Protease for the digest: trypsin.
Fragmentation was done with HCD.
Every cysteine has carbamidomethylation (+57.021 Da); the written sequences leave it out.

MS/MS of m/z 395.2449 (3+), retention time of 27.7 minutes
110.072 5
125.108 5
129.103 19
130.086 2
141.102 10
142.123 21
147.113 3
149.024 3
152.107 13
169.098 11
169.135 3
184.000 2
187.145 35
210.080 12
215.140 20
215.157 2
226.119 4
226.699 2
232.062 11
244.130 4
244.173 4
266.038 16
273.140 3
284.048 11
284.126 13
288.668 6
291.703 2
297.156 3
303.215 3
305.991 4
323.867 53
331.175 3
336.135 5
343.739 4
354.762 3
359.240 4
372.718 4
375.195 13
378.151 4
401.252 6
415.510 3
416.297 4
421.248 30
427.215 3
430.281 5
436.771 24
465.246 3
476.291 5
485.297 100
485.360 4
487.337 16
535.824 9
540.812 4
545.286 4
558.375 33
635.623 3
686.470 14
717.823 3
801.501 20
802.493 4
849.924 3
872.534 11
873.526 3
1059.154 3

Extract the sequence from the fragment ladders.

Neutral mass 1182.713 Da (precursor m/z 395.2449, 3+).

y ions, from the C-terminus, starting at water plus a proton (19.018):
y1 147.113: +128.095 = K
y2 303.215: +156.102 = R
y3 416.297: +113.082 = L/I
y4 487.337: +71.040 = A
y5 558.375: +71.038 = A
y6 686.470: +128.095 = K
y7 801.501: +115.031 = D
y8 872.534: +71.033 = A
Delta mass, final y ion to intact peptide (MH+): 311.19 = a stretch of undetermined residues

From these steps alone: [gap 311.19]ADKAALRK. Read L as L or I.

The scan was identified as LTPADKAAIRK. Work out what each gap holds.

The gap of 311.19 is LTP, calculated 311.185.
Peptide mass: 1182.708 Da (calculated).

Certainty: confident, 99%
Peak annotations:
- y1-H2O, 129.103
- y1-NH3, 130.086
- internal PA-CO, 141.102
- y1, 147.113
- internal PA, 169.098
- a2, 187.145
- b2, 215.140
- internal DK, 244.130
- y4++, 244.173
- internal PAD, 284.126
- y2, 303.215
- y9+++, 323.867
- y6++, 343.739
- y7++, 401.252
- y3, 416.297
- y8++, 436.771
- y9-H2O++, 476.291
- y9++, 485.297
- y4, 487.337
- y10++, 535.824
- y5, 558.375
- y6, 686.470
- y7, 801.501
- y8, 872.534